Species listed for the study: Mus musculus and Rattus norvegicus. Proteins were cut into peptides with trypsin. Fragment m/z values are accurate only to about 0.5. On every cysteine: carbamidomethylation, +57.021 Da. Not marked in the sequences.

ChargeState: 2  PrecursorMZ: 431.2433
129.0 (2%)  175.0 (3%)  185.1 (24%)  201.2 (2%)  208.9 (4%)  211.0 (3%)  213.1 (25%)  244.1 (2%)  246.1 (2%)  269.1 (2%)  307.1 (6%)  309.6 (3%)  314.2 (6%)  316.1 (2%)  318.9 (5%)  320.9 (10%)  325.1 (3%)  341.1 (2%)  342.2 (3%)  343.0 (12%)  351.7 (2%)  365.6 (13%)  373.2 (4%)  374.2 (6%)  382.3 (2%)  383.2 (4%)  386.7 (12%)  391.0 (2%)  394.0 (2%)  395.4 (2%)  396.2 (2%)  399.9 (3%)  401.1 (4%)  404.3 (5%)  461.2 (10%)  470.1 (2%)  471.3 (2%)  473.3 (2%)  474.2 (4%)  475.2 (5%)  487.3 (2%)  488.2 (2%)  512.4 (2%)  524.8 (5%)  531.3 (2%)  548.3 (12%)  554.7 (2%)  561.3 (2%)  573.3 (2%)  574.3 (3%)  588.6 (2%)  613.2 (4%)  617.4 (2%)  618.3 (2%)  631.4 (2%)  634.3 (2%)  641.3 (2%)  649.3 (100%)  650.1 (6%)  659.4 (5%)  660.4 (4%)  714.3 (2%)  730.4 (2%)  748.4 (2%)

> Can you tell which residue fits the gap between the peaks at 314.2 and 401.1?
Gap 86.9: serine (S), residue mass 87.0.

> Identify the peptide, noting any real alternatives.
LVTSSQAR [confident, 99%]

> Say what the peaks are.
y1 = 175.0; a2 = 185.1; b2 = 213.1; y2 = 246.1; b3 = 314.2; y6 2+ = 325.1; y7-H2O 2+ = 365.6; a4 = 373.2; y3 = 374.2; b4-H2O = 383.2; b4 = 401.1; y4 = 461.2; b5 = 488.2; y5 = 548.3; y6 = 649.3; a7 = 659.4; y7-H2O = 730.4

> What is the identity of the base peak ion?
m/z 649.3, ion y6, the last 6 residues (TSSQAR), charge 1+.

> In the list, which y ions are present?
y1, y2, y3, y4, y5 and y6.

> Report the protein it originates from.
Nesprin-1 (Syne1, Q6ZWR6, Mus musculus), residues 882 to 889.

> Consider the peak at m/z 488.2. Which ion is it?
The annotation at m/z 488.2 is b5, which stands for the first 5 residues (LVTSS), charge 1+.